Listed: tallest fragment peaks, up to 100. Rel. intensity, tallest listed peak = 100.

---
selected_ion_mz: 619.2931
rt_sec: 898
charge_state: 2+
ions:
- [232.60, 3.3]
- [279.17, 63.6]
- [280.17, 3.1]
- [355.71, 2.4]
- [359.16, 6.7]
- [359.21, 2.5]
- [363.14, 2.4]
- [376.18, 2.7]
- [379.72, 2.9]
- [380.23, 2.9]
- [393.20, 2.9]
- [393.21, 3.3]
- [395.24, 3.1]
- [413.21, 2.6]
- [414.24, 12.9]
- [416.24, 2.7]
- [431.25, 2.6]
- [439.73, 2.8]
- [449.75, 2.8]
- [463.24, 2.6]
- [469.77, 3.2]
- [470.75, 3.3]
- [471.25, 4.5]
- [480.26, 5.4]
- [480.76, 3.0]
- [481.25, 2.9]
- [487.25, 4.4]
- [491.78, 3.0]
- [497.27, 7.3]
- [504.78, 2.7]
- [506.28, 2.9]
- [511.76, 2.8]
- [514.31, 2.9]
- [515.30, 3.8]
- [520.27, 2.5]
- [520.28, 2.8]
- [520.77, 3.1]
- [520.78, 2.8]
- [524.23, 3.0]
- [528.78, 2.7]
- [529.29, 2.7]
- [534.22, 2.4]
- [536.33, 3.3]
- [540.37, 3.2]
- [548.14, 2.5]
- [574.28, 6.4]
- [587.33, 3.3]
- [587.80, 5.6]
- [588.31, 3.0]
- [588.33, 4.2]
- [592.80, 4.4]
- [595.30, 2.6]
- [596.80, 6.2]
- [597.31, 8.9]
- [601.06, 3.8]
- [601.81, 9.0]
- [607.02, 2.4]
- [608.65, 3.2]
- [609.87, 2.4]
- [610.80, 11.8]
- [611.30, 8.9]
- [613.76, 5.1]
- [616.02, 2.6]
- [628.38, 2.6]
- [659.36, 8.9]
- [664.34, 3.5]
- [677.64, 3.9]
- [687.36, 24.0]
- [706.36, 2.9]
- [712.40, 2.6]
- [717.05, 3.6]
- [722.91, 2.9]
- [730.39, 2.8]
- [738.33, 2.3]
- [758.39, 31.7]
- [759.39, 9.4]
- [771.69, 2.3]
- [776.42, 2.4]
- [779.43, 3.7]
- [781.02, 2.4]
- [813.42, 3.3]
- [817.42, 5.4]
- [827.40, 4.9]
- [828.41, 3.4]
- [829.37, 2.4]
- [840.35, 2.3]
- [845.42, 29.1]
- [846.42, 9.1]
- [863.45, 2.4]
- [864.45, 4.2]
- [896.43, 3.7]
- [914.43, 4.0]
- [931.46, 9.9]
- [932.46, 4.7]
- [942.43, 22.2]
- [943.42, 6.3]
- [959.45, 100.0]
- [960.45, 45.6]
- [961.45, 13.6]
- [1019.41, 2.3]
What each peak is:
mz,ion
279.17,y2
393.21,y3
480.26,y4
664.34,y6
487.25,b5
574.28,b6
687.36,b7
758.39,b8
845.42,b9
959.45,b10
376.18,y3-NH3
463.24,y4-NH3
534.22,y5-NH3
413.21,b4-NH3
827.40,b9-H2O
414.24,b9-H2O^2+
942.43,b10-NH3
659.36,a7
931.46,a10
759.39,b8 M+1
846.42,b9 M+1
943.42,b10-NH3 M+1
960.45,b10 M+1
Best match: TGRDGSLASNPY
Estimated confidence: 0.99
Runners-up: n/a
Chemical formula: C51H80N16O20
Calculated mass: 1236.5735 Da
From protein: Ubiquitin-associated protein 2-like (UBAP2L, Q14157)
Location: 847-858
Taxon: Homo sapiens
Order taken from the database: T1-G5, P11-Y12

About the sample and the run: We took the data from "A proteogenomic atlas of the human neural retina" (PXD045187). The sample derives from Homo sapiens. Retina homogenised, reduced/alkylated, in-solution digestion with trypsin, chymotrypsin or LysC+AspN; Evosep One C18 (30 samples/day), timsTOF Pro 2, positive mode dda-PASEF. Sample conditions: material: neural retina; clinical group: healthy (no visual impairment). Protein digestion was performed with chymotrypsin. The mass spectrometer used for acquisition was timsTOF Pro 2. MS2 resolution: low (0.5 m/z tolerance).